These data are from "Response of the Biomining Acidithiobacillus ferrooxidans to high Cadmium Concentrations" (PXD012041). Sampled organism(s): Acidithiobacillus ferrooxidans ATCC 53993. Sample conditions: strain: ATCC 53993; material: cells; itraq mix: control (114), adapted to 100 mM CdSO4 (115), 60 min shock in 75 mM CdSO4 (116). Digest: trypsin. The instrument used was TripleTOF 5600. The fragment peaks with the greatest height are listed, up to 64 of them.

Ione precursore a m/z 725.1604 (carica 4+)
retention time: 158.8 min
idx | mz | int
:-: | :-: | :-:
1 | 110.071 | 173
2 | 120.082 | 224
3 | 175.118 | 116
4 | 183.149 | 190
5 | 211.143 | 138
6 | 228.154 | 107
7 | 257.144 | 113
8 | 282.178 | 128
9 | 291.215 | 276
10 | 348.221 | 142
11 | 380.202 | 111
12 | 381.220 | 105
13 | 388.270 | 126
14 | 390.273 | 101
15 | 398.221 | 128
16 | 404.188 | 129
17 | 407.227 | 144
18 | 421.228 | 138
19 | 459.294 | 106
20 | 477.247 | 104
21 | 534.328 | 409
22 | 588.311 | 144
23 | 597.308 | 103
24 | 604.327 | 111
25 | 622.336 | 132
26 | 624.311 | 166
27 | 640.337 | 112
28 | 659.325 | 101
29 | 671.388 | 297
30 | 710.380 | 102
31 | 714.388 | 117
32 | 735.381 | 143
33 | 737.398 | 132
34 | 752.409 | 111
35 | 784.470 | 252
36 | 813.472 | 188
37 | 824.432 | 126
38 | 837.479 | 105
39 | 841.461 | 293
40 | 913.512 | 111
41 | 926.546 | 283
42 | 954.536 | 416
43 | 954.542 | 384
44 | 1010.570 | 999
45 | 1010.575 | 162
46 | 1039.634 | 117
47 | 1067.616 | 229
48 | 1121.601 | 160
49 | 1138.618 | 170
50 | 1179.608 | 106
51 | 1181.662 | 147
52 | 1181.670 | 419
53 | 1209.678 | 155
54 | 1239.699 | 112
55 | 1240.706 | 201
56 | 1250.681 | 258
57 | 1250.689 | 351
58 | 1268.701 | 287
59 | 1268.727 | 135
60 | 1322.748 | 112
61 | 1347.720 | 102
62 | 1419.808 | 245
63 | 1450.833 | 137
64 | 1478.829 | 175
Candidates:
- (itraq4)-SGDRPAILINSPLPLAQPELHFLVR, 99%
Modifications: an iTRAQ 4-plex tag on the N-terminus | Calculated monoisotopic mass: 2896.6409 Da | Precursor mass error: -9.8 ppm | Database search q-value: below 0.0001 | Precursor neutral mass: 2896.612 Da | Residues whose order the peaks leave open: S1-D3, R4-I7, P12-L13, H21-V24
Ions assigned: 110.071 [Imm-H] | 120.082 [Imm-F] | 175.118 [y1] | 183.149 [int. PL-CO] | 211.143 [int. PL] | 282.178 [int. PAI] | 404.188 [b3] | 421.228 [b7²⁺] | 534.328 [b9²⁺] | 624.311 [int. PELHF] | 671.388 [y5] | 710.380 [b6-H2O] | 737.398 [int. PELHFL] | 784.470 [y6] | 824.432 [b7-NH3] | 841.461 [b7] | 913.512 [y7] | 926.546 [a8] | 954.542 [b8] | 1010.575 [y8] | 1039.634 [a9] | 1067.616 [b9] | 1121.601 [y9-NH3] | 1138.618 [y9] | 1181.670 [b10] | 1209.678 [y10] | 1240.706 [a11] | 1250.689 [b11-H2O] | 1268.701 [b11] | 1322.748 [y11] | 1347.720 [b12-H2O] | 1419.808 [y12] | 1450.833 [a13] | 1478.829 [b13]